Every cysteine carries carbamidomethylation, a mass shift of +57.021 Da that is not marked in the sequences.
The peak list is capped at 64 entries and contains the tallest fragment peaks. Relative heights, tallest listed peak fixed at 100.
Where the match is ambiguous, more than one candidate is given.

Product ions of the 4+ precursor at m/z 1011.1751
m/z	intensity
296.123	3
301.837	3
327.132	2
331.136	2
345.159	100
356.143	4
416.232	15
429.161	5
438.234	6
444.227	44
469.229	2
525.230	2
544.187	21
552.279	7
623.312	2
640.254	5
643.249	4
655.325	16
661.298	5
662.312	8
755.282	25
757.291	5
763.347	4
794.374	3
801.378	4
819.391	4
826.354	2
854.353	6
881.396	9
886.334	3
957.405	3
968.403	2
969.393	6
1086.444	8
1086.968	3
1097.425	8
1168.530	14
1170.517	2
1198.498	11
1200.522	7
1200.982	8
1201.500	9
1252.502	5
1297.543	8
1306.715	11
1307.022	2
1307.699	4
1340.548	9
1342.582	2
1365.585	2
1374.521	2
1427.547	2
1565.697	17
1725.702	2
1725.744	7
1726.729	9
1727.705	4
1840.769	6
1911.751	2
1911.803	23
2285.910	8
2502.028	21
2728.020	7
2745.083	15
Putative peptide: CIAVPNPSEDDVNETN(deam)DCVADCPKGDGTESGNANYQK [0.65] / CIAVPNPSEDDVNETNDCVADCPKGDGTESGNANYQK selected as M+1 [0.15] / CIAVPNPSEDDVN(deam)ETNDCVADCPKGDGTESGNANYQK [0.05] / other [0.15]
Taxon: Sordaria macrospora
Neutral mass: 4040.671 Da
Peaks accounted for (top candidate):
ion	m/z
b3	345.159
b4	444.227
y18	1911.803
int PSEDD	544.187
y23	2502.028
y15	1565.697
b6	655.325
y25	2745.083
a4	416.232
y11	1168.530
b11	1198.498
y8	881.396
y13	1340.548
y22(2+)	1200.982
y21	2285.910
y30(3+)	1097.425
y25-NH3	2728.020
y4	552.279
y16	1725.744
y17	1840.769
y3	438.234
int PNPSED	640.254
int PSED	429.161
y7	794.374
y5	623.312
y24-H2O(2+)	1307.022
int PNPSE	525.230

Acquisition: Sample: Sordaria macrospora. Conditions of this sample: strain: R19027 (wild type); genotype: wild type; genome: PRJNA391581; material: mycelium; time: 7 days; medium: BMM liquid medium; method: trypsin digestion, pH 8. Proteolysis was carried out with trypsin.